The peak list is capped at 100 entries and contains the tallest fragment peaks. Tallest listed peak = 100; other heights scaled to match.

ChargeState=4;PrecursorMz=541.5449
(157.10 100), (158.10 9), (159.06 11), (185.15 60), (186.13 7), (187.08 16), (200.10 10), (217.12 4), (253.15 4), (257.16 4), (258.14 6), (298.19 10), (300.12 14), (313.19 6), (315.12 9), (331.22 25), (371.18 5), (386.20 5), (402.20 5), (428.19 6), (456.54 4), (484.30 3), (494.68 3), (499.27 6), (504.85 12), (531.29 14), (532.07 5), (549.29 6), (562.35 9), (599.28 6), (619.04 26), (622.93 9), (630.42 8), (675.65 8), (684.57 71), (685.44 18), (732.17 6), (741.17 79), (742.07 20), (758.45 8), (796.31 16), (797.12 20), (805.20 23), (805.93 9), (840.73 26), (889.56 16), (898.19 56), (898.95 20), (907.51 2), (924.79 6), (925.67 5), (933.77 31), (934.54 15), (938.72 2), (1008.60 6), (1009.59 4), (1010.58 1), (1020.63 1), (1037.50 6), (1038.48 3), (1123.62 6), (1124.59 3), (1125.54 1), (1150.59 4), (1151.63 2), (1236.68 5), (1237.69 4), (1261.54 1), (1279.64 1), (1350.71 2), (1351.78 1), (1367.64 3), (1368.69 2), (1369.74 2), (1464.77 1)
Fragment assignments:
y3	331.22
y4	402.20
y6	630.42
y7	758.45
y9	1008.60
y9^2	504.85
y10	1123.62
y10^2	562.35
y11	1236.68
y11^2	619.04
y12	1367.64
y12^2	684.57
y13^2	741.17
y14^2	805.20
y15^2	840.73
y16^2	898.19
y17^2	933.77
y17^3	622.93
b2	185.15
b3	298.19
b5	484.30
y2-NH3	217.12
y3-H2O	313.19
y5-NH3	499.27
a2	157.10
y14-H2O^3 or y14-NH3^3	531.29
y12-H2O^2 or y12-NH3^2	675.65
b8 or y14-H2O^2	796.31
y9+i	1009.59
y10+i	1124.59
y11+i	1237.69
y12+i	1368.69
Proposed sequence: ALLADAQIMLDHLKNNAPSK
Confidence: 0.99
Modified residues: none; Calculated monoisotopic mass: 2162.1518 Da; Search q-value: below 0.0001; Protein match: Unconventional myosin-XVIIIa (Myo18a, Q9JMH9); Protein positions: 1659-1678; Species: Mus musculus; Precursor neutral mass: 2162.150 Da

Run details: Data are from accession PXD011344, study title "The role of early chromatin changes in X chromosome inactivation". Source species: Mus musculus. Sample details: strain: TX1072 female embryonic stem cell line or derived clone; material: embryonic stem cell nuclear extract; extract: anti-FLAG immunoprecipitation, on-bead digest. Enzymatic digestion was performed using trypsin. The measurements used Orbitrap Fusion as the mass spectrometer and HCD for fragmentation. MS2 resolution: low (0.5 m/z tolerance).